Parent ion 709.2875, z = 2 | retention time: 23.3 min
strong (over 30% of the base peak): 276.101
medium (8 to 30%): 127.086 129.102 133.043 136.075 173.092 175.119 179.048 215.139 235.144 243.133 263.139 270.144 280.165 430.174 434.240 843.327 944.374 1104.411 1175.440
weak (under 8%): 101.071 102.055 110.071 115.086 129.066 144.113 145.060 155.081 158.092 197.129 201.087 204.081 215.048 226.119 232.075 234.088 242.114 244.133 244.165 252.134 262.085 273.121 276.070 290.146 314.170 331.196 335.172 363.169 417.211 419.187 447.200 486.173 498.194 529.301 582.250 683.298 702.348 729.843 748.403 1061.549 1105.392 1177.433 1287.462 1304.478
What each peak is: immonium E 102.055, immonium C(cam) 133.043, immonium Y 136.075, y(1)-17 158.092, y(1) 175.119, a(2) 215.139, b(2) 243.133, y(2)-17 273.121, y(2) 290.146, b(3) 314.170, y(3) 419.187, y(4) 582.250, y(5) 683.298, y(6) 843.327, y(7) 944.374, y(8) 1104.411, y(9) 1175.440, y(10)-17 1287.462, y(10) 1304.478
Possible identities: {"LEAC[Carbamidomethyl]TC[Carbamidomethyl]TYEDR": "99%"}
PTMs: carbamidomethylation on C4 and carbamidomethylation on C6
Share of listed intensity explained: 37%
Protein: Mucin-5B (MUC5B, Q9HC84)
Position in protein: 1256-1266
Protein's organism: Homo sapiens
Termini: one end was not made by the enzyme
Residues whose order the peaks leave open: none

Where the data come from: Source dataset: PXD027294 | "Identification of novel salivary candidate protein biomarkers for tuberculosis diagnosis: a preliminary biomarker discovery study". Species sampled: Homo sapiens. Recorded for this sample: material: saliva. Proteolytic enzyme: trypsin. Spectra from Q Exactive, fragmentation method HCD.